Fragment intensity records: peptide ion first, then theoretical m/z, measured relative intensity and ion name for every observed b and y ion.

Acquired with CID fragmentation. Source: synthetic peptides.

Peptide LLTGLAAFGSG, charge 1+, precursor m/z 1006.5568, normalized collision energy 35
328.223 (Intensität 1) [b3+]
385.245 (Intensität 2) [b4+]
438.198 (Intensität 6) [y5+]
498.329 (Intensität 3) [b5+]
509.235 (Intensität 23) [y6+]
569.366 (Intensität 20) [b6+]
622.320 (Intensität 42) [y7+]
640.403 (Intensität 40) [b7+]
679.341 (Intensität 10) [y8+]
780.389 (Intensität 27) [y9+]
787.471 (Intensität 100) [b8+]
844.493 (Intensität 45) [b9+]
893.473 (Intensität 2) [y10+]
931.525 (Intensität 87) [b10+]

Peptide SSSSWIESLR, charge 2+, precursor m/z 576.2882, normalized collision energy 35
175.071 (Intensität 9) [b2+]
262.103 (Intensität 1) [b3+]
288.203 (Intensität 9) [y2+]
349.135 (Intensität 5) [b4+]
375.235 (Intensität 42) [y3+]
402.224 (Intensität 10) [y6++]
445.740 (Intensität 4) [y7++]
489.256 (Intensität 34) [y8++]
504.278 (Intensität 80) [y4+]
532.772 (Intensität 8) [y9++]
535.215 (Intensität 24) [b5+]
617.362 (Intensität 100) [y5+]
648.299 (Intensität 23) [b6+]
777.341 (Intensität 15) [b7+]
803.441 (Intensität 45) [y6+]
864.373 (Intensität 5) [b8+]
890.473 (Intensität 24) [y7+]
977.505 (Intensität 37) [y8+]

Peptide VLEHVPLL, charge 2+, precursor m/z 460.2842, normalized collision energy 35
132.102 (Intensität 7) [y1+]
213.160 (Intensität 9) [b2+]
245.186 (Intensität 9) [y2+]
338.195 (Intensität 16) [b6++]
342.239 (Intensität 26) [y3+]
394.737 (Intensität 39) [b7++]
410.750 (Intensität 3) [y7++]
441.307 (Intensität 4) [y4+]
479.261 (Intensität 3) [b4+]
578.330 (Intensität 35) [b5+]
675.382 (Intensität 14) [b6+]
707.409 (Intensität 22) [y6+]
788.466 (Intensität 100) [b7+]
820.493 (Intensität 3) [y7+]

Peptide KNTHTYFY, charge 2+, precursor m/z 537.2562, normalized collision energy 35
182.081 (Intensität 9) [y1+]
329.150 (Intensität 27) [y2+]
344.193 (Intensität 1) [b3+]
373.185 (Intensität 4) [b6++]
446.719 (Intensität 100) [b7++]
481.252 (Intensität 15) [b4+]
492.213 (Intensität 4) [y3+]
582.299 (Intensität 7) [b5+]
593.261 (Intensität 2) [y4+]
730.320 (Intensität 5) [y5+]
745.363 (Intensität 22) [b6+]
831.367 (Intensität 2) [y6+]
892.431 (Intensität 11) [b7+]
945.410 (Intensität 3) [y7+]

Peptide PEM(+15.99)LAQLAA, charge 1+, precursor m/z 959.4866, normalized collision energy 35
374.138 (Intensität 4) [b3+]
487.222 (Intensität 5) [b4+]
558.259 (Intensität 12) [b5+]
686.318 (Intensität 24) [b6+]
733.391 (Intensität 2) [y7+]
799.402 (Intensität 65) [b7+]
870.439 (Intensität 100) [b8+]

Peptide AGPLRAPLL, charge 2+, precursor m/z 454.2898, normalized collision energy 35
132.102 (Intensität 2) [y1+]
226.119 (Intensität 1) [b3+]
245.186 (Intensität 2) [y2+]
332.200 (Intensität 9) [b7++]
339.203 (Intensität 2) [b4+]
341.734 (Intensität 2) [y6++]
342.239 (Intensität 13) [y3+]
388.742 (Intensität 72) [b8++]
390.261 (Intensität 100) [y7++]
413.276 (Intensität 9) [y4+]
418.771 (Intensität 10) [y8++]
495.304 (Intensität 10) [b5+]
566.341 (Intensität 15) [b6+]
569.377 (Intensität 5) [y5+]
663.394 (Intensität 2) [b7+]
682.461 (Intensität 2) [y6+]
776.478 (Intensität 16) [b8+]
779.514 (Intensität 3) [y7+]

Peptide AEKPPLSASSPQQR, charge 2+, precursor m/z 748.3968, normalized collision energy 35
426.235 (Intensität 1) [b4+]
528.289 (Intensität 3) [y4+]
535.783 (Intensität 2) [y10++]
584.309 (Intensität 100) [y11++]
615.321 (Intensität 3) [y5+]
636.372 (Intensität 2) [b6+]
648.357 (Intensität 22) [y12++]
702.353 (Intensität 5) [y6+]
723.404 (Intensität 2) [b7+]
773.390 (Intensität 5) [y7+]
794.441 (Intensität 2) [b8+]
860.422 (Intensität 7) [y8+]
968.505 (Intensität 2) [b10+]
973.506 (Intensität 2) [y9+]
1070.559 (Intensität 9) [y10+]
1167.612 (Intensität 34) [y11+]

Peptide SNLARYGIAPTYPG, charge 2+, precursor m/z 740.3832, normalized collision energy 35
336.155 (Intensität 7) [y3+]
534.256 (Intensität 57) [y5+]
542.305 (Intensität 4) [b5+]
572.809 (Intensität 3) [b11++]
605.293 (Intensität 33) [y6+]
639.846 (Intensität 2) [y12++]
654.341 (Intensität 81) [b12++]
696.867 (Intensität 2) [y13++]
702.867 (Intensität 11) [b13++]
705.368 (Intensität 5) [b6+]
718.377 (Intensität 7) [y7+]
762.389 (Intensität 3) [b7+]
775.398 (Intensität 2) [y8+]
875.473 (Intensität 40) [b8+]
938.462 (Intensität 4) [y9+]
946.510 (Intensität 100) [b9+]
1094.563 (Intensität 3) [y10+]
1144.611 (Intensität 8) [b11+]
1165.600 (Intensität 2) [y11+]
1307.674 (Intensität 54) [b12+]

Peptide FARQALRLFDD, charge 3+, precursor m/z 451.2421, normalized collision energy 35
134.045 (Intensität 4) [y1+]
219.113 (Intensität 2) [b2+]
249.072 (Intensität 10) [y2+]
252.140 (Intensität 1) [b4++]
287.658 (Intensität 3) [b5++]
344.200 (Intensität 5) [b6++]
389.708 (Intensität 2) [y6++]
396.140 (Intensität 3) [y3+]
422.251 (Intensität 15) [b7++]
478.793 (Intensität 17) [b8++]
503.272 (Intensität 2) [b4+]
509.224 (Intensität 3) [y4+]
552.327 (Intensität 79) [b9++]
567.307 (Intensität 5) [y9++]
574.310 (Intensität 4) [b5+]
602.825 (Intensität 4) [y10++]
609.841 (Intensität 100) [b10++]
665.325 (Intensität 5) [y5+]
778.409 (Intensität 2) [y6+]

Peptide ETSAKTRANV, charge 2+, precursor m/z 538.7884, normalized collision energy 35
280.661 (Intensität 22) [y5++]
389.167 (Intensität 11) [b4+]
423.227 (Intensität 6) [b8++]
423.743 (Intensität 72) [y8++]
459.267 (Intensität 33) [y4+]
474.267 (Intensität 100) [y9++]
480.249 (Intensität 78) [b9++]
517.262 (Intensität 22) [b5+]
560.315 (Intensität 72) [y5+]
618.309 (Intensität 6) [b6+]
688.410 (Intensität 39) [y6+]
759.447 (Intensität 17) [y7+]
845.448 (Intensität 11) [b8+]
846.479 (Intensität 22) [y8+]

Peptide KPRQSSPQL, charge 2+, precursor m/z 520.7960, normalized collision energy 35
226.155 (Intensität 13) [b2+]
260.160 (Intensität 2) [y2+]
357.213 (Intensität 25) [y3+]
382.256 (Intensität 6) [b3+]
391.219 (Intensität 11) [b7++]
444.245 (Intensität 3) [y4+]
455.249 (Intensität 100) [b8++]
456.749 (Intensität 6) [y8++]
510.315 (Intensität 2) [b4+]
597.347 (Intensität 3) [b5+]
659.336 (Intensität 1) [y6+]
684.379 (Intensität 18) [b6+]
781.432 (Intensität 4) [b7+]
815.437 (Intensität 4) [y7+]
912.490 (Intensität 17) [y8+]

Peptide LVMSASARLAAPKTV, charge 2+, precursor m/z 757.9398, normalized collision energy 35
347.229 (Intensität 2) [y3+]
444.282 (Intensität 23) [y4+]
502.269 (Intensität 1) [b5+]
515.319 (Intensität 9) [y5+]
536.303 (Intensität 1) [b11++]
542.827 (Intensität 2) [y11++]
584.829 (Intensität 7) [b12++]
586.356 (Intensität 5) [y6+]
651.864 (Intensität 9) [y13++]
699.440 (Intensität 55) [y7+]
701.398 (Intensität 6) [y14++]
816.440 (Intensität 4) [b8+]
855.541 (Intensität 2) [y8+]
926.578 (Intensität 2) [y9+]
929.524 (Intensität 4) [b9+]
1000.561 (Intensität 34) [b10+]
1013.610 (Intensität 8) [y10+]
1071.598 (Intensität 100) [b11+]
1084.647 (Intensität 7) [y11+]
1168.651 (Intensität 1) [b12+]
1171.679 (Intensität 4) [y12+]
1296.746 (Intensität 4) [b13+]
1302.720 (Intensität 3) [y13+]

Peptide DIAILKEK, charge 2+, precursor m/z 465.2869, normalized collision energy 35
147.113 (Intensität 2) [y1+]
229.118 (Intensität 31) [b2+]
276.155 (Intensität 4) [y2+]
300.155 (Intensität 31) [b3+]
351.231 (Intensität 20) [y6++]
404.250 (Intensität 10) [y3+]
407.773 (Intensität 23) [y7++]
413.239 (Intensität 12) [b4+]
517.334 (Intensität 47) [y4+]
526.324 (Intensität 4) [b5+]
630.419 (Intensität 37) [y5+]
701.456 (Intensität 100) [y6+]
783.461 (Intensität 6) [b7+]

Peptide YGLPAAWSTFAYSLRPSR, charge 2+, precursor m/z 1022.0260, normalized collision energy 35
359.204 (Intensität 17) [y3+]
431.229 (Intensität 1) [b4+]
502.266 (Intensität 3) [b5+]
515.305 (Intensität 2) [y4+]
548.799 (Intensität 1) [y9++]
573.303 (Intensität 5) [b6+]
599.322 (Intensität 2) [y10++]
628.389 (Intensität 3) [y5+]
642.838 (Intensität 4) [y11++]
715.421 (Intensität 7) [y6+]
735.878 (Intensität 6) [y12++]
759.382 (Intensität 6) [b7+]
771.397 (Intensität 14) [y13++]
806.915 (Intensität 3) [y14++]
846.414 (Intensität 18) [b8+]
855.442 (Intensität 100) [y15++]
878.484 (Intensität 6) [y7+]
891.454 (Intensität 2) [b16++]
911.984 (Intensität 20) [y16++]
934.970 (Intensität 2) [b17++]
940.494 (Intensität 12) [y17++]
947.462 (Intensität 3) [b9+]
949.521 (Intensität 7) [y8+]
1094.531 (Intensität 2) [b10+]
1096.590 (Intensität 6) [y9+]
1165.568 (Intensität 3) [b11+]
1197.637 (Intensität 5) [y10+]
1284.670 (Intensität 9) [y11+]
1328.631 (Intensität 1) [b12+]
1470.749 (Intensität 7) [y12+]
1541.786 (Intensität 4) [y13+]
1612.823 (Intensität 2) [y14+]
1684.848 (Intensität 27) [b15+]
1709.876 (Intensität 3) [y15+]
1868.933 (Intensität 7) [b17+]